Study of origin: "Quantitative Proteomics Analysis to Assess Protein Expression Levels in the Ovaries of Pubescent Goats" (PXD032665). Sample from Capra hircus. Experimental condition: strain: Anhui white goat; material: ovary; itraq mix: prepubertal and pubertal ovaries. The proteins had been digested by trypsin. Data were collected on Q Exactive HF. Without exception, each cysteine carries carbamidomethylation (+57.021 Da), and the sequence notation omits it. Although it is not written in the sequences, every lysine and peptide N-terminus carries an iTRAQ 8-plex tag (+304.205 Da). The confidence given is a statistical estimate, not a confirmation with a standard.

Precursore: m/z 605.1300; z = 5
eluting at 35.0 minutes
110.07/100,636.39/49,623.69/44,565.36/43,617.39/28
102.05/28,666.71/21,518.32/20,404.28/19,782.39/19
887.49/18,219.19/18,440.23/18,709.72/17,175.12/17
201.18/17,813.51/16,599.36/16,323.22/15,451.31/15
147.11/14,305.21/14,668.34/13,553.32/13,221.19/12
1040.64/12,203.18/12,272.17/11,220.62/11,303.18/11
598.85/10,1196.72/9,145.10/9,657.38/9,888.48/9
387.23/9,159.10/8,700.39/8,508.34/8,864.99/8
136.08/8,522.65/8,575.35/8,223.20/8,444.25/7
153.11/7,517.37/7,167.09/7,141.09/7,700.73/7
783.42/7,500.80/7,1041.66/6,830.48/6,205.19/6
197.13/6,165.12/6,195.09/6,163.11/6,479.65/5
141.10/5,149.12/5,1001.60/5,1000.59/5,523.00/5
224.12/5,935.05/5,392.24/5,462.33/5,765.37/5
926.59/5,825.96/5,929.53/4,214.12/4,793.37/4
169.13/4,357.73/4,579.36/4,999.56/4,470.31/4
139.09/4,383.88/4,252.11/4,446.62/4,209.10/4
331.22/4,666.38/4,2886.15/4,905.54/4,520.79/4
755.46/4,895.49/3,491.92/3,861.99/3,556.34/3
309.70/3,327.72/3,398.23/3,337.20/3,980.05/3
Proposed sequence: SIRPFKVETSDEEINDLHQR
ID confidence: 99%
PTMs: only the fixed ones; Elemental formula: C117[13C]14H213N37[15N]2O42; Calculated mass: 3020.6141 Da; Precursor mass error: -0.1 ppm; Bond coverage: 16 of 19; Order not shown by the fragments: I2-R3, P4-F5, S10-D11
Interpreted peaks:
m/z 175.12: y1
m/z 303.18: y2
m/z 440.23: y3
m/z 220.62: y3(2+)
m/z 553.32: y4
m/z 668.34: y5
m/z 782.39: y6
m/z 392.24: b1
m/z 331.22: b3(2+)
m/z 905.54: b5
m/z 446.62: b6(3+)
m/z 479.65: b7(3+)
m/z 522.65: b8(3+)
m/z 556.34: b9(3+)
m/z 935.05: b11(2+)
m/z 623.69: b11(3+)
m/z 999.56: b12(2+)
m/z 666.71: b12(3+)
m/z 709.72: b13(3+)
m/z 765.37: y6-NH3
m/z 102.05: imm(E)
m/z 110.07: imm(H)